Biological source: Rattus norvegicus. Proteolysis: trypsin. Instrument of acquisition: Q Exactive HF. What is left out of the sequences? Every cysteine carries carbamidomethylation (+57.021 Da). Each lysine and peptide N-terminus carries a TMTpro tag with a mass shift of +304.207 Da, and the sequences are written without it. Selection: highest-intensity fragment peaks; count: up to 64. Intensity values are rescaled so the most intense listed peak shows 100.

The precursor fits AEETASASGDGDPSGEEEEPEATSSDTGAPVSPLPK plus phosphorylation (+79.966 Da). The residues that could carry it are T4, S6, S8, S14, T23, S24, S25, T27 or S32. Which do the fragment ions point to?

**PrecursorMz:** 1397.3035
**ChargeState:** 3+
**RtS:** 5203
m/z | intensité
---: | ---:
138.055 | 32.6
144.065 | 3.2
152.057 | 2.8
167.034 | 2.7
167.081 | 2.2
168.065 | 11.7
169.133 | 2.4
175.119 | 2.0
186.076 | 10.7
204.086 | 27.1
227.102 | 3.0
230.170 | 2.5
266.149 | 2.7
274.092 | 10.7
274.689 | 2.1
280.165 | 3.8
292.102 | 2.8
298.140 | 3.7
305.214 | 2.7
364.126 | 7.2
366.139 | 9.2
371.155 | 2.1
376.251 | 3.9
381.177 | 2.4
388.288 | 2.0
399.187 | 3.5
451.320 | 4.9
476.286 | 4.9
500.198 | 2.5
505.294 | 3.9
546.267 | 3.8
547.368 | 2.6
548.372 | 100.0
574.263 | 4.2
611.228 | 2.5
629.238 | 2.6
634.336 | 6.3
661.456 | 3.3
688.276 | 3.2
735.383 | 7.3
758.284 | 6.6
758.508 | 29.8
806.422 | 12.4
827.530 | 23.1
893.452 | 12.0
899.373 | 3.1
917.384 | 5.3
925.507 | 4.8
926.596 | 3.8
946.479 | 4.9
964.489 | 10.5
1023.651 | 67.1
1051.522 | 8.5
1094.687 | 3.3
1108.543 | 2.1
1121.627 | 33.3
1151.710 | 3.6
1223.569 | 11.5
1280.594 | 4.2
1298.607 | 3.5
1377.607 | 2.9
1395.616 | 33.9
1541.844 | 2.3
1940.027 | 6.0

Take y5 at 925.507 and y7 at 1121.627: this evidence fits S32 and not T27. Supporting ion data: y5 at 925.507 and y7 at 1121.627. Fit: S32, not S25. The fragment evidence, y5 at 925.507 and y7 at 1121.627, agrees with S32 but not with S24. The modification sits at S32, so the peptide is AEETASASGDGDPSGEEEEPEATSSDTGAPVS(+79.97)PLPK.

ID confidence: 99%
Marked peaks: 227.102 [internal EP], 274.689 [y2++], 298.140 [internal PEA], 305.214 [tag ion], 364.126 [internal PVS(+79.97)], 371.155 [internal PSGE], 376.251 [b1], 399.187 [internal PEAT], 451.320 [y1], 500.198 [internal PSGEE], 505.294 [b2], 548.372 [y2], 574.263 [internal PVS(+79.97)PL], 629.238 [internal PSGEEE], 634.336 [b3], 661.456 [y3], 735.383 [b4], 758.508 [y4], 806.422 [b5], 827.530 [y5-H3PO4], 893.452 [b6], 925.507 [y5], 926.596 [y6-H3PO4], 946.479 [b7-H2O], 964.489 [b7], 1023.651 [y7-H3PO4], 1051.522 [b8], 1094.687 [y8-H3PO4], 1108.543 [b9], 1121.627 [y7], 1151.710 [y9-H3PO4], 1223.569 [b10], 1280.594 [b11], 1377.607 [b12-H2O], 1395.616 [b12], 1541.844 [y13-H3PO4], 1940.027 [y17-H3PO4]